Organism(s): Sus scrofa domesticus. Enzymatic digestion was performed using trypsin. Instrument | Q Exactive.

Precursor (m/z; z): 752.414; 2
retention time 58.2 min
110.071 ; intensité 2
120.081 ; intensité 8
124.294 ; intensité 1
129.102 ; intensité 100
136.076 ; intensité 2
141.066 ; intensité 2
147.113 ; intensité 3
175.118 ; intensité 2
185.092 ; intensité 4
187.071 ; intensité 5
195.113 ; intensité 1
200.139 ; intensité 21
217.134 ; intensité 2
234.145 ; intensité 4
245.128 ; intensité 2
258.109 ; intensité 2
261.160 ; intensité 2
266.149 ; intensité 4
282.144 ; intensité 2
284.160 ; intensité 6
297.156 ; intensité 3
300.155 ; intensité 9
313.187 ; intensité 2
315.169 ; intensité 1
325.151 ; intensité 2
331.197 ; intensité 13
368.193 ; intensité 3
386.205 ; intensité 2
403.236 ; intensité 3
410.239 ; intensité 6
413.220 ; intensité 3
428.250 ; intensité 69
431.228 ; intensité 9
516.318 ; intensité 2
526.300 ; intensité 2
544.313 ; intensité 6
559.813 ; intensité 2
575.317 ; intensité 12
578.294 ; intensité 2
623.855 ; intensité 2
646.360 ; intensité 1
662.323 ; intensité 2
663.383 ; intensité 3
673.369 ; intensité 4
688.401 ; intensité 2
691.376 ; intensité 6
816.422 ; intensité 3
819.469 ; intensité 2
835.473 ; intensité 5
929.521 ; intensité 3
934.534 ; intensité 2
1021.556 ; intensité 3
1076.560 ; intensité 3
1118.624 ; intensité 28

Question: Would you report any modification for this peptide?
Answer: No, none to report.

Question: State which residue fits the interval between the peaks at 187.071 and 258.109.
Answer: The difference is 71.038, which corresponds to alanine (A), residue mass 71.037.

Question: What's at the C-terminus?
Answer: Lysine (K)

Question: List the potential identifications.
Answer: ADAKPSVFIFPPSK
How sure: 99%

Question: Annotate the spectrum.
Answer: 147.11 [y1], 234.15 [y2], 331.20 [y3], 428.25 [y4], 575.32 [y5], 688.40 [y6], 835.47 [y7], 934.53 [y8], 1021.56 [y9], 1118.62 [y10], 559.81 [y10(2+)], 623.86 [y11(2+)], 187.07 [b2], 258.11 [b3], 386.21 [b4], 816.42 [b8], 929.52 [b9], 1076.56 [b10], 129.10 [y1-18], 313.19 [y3-18], 410.24 [y4-18], 368.19 [b4-18], 185.09 [int PS], 195.11 [int PP], 200.14 [int AK], 217.13 [int FP-28], 245.13 [int FP], 261.16 [int FI], 266.15 [int PSV-18], 282.14 [int PPS], 284.16 [int PSV], 431.23 [int PSVF], 544.31 [int PSVFI], 691.38 [int PSVFIF], 120.08 [immonium F]

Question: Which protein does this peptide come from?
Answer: Ig-like domain-containing protein (A0A4X1W4H6), residues 132 to 145 (shared; other genes: 9).